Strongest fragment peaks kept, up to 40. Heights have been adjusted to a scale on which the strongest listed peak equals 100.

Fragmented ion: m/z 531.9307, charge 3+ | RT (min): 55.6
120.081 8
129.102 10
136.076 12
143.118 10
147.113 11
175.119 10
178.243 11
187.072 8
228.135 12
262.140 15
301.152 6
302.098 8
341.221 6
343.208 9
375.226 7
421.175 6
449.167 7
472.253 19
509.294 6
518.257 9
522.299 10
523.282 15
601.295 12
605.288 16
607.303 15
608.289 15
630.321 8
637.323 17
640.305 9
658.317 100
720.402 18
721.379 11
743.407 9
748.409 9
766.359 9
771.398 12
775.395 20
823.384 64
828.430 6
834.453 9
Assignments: imm(F) 120.081, y1-18 129.102, y1 147.113, int(EG) 187.072, int(GLG) 228.135, y2 262.140, b5^2 301.152, int(GED) 302.098, b3 343.208, y3 375.226, int(GEDF) 449.167, b4 472.253, y4 522.299, b5 601.295, a6 630.321, y5 637.323, b6-18 640.305, b6 658.317, a7 743.407, y6 766.359, b7 771.398, y7 823.384, b8 828.430
Sequence: RSVEEGLGEDFIDK
Estimated probability: 0.99
Also possible: nothing close
Mods: none | Elemental formula: C68H108N18O26 | Share of listed intensity explained: 65%
Probably co-isolated: AHEVLGLVGLSGEGQK [z=3] - y5 518.257, y6 605.288, b7 720.402, y8 775.395

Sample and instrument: Material from Moorella thermoacetica ATCC 39073 was analysed. Recorded for this sample: strain: ATCC 39073. The peptides come from proteins digested with trypsin. The mass spectrometer used was Orbitrap Fusion Lumos, with HCD as the fragmentation method.